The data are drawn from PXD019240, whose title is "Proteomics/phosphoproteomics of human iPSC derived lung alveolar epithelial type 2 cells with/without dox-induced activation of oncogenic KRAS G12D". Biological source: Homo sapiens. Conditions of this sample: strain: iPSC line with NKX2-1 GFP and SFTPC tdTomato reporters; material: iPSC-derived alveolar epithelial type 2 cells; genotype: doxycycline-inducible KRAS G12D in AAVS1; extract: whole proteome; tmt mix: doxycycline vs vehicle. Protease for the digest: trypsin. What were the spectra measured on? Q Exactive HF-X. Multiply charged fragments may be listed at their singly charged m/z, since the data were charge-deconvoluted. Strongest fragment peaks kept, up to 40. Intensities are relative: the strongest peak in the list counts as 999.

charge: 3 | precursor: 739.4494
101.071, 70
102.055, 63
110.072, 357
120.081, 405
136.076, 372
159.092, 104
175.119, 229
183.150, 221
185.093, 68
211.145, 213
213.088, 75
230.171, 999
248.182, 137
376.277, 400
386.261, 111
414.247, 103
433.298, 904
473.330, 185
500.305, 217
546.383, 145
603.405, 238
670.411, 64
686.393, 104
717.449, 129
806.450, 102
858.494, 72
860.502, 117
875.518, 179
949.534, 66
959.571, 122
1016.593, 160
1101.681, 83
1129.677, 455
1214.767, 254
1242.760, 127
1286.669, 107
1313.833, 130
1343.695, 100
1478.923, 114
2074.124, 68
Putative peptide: LPIPRPGEVLGLVGTNGIGK(+229.16)
Posterior probability: 98%
Competing matches: nothing close
Modified residues: a TMT 6/10/11-plex tag on K20; Formula: C98[13C]4H175N26[15N]O27; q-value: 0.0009; Organism: Homo sapiens; Neutral mass: 2215.326 Da
Fragment ions: 102.055 (immonium E) | 183.150 (a2) | 211.145 (b2) | 230.171 (tag ion) | 376.277 (y1) | 433.298 (y2) | 546.383 (y3) | 603.405 (y4) | 670.411 (y12-17^2+) | 717.449 (y5) | 858.494 (y7-17) | 860.502 (b8) | 875.518 (y7) | 959.571 (b9) | 1101.681 (a11) | 1129.677 (b11) | 1214.767 (a12) | 1242.760 (b12)